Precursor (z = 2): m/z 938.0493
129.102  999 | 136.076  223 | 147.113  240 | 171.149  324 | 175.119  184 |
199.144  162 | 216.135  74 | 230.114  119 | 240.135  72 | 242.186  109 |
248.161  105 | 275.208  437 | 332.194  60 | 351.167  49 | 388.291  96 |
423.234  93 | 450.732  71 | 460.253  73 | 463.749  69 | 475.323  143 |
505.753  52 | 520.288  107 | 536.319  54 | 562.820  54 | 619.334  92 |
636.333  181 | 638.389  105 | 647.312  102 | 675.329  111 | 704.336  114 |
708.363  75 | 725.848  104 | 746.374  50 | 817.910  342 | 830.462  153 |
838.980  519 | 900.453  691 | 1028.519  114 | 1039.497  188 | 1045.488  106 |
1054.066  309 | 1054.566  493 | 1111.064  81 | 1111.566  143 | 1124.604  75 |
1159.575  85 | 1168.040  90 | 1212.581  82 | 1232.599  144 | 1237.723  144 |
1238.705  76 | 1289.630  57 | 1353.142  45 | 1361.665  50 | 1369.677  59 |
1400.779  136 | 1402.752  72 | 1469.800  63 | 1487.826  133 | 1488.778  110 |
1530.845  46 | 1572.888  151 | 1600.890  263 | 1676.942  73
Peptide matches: {"VVPGNRVTIMGIYSIKK": 0.90}
Modified residues: none
Monoisotopic mass: 1874.0812 Da
Mass error: +1.5 ppm
Matched intensity: 44%
Species: Mus musculus
Precursor neutral mass: 1874.084 Da
Order not fixed by the main ion series: P3-G11
Fragment annotation: y1-H2O 129.10 | Imm-Y 136.08 | y1 147.11 | a2 171.15 | b2 199.14 | y2 275.21 | y3 388.29 | y4 475.32 | b11 2+ 562.82 | y5 638.39 | y15-NH3 2+ 830.46 | y15 2+ 838.98 | b12 1237.72 | b13 1400.78 | b14-H2O 1469.80 | b14 1487.83 | a15 1572.89 | b15 1600.89 | y15 1676.94

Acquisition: The sample analysed here came from Mus musculus. Sample details: material: nuclear extract; extract: GFP-trap immunoprecipitate. Digestion enzyme: trypsin. MS/MS on Q Exactive HF-X, fragmentation by HCD.